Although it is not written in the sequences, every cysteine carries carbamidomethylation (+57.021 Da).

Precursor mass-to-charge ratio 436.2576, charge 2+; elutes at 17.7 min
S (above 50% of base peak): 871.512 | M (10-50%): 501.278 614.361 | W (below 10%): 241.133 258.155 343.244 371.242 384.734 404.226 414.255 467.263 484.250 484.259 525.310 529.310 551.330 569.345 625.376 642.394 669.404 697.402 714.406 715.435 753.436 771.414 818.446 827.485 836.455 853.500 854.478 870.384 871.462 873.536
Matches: {"TRIPTQR": "99%"}
Calculated mass: 870.5035 Da
Precursor mass error: -3.3 ppm
Matched intensity: 78%
Cleavages seen: 5 of 6
Measured neutral mass: 870.501 Da
Peak assignments:
  404.226 y3
  501.278 y4
  614.361 y5
  258.155 b2
  371.242 b3
  569.345 b5
  697.402 b6
  484.250 y4-NH3
  753.436 y6-NH3
  241.133 b2-NH3
  551.330 b5-H2O
  343.244 a3
  669.404 a6
  871.512 parent

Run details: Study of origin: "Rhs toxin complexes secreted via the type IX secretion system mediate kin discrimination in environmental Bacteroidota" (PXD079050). The sample is from Chryseobacterium nematophagum. Sample conditions: material: culture supernatant (secreted proteins); time: overnight culture; extract: TCA precipitation. The peptides result from digestion with trypsin. Spectrometer: timsTOF HT.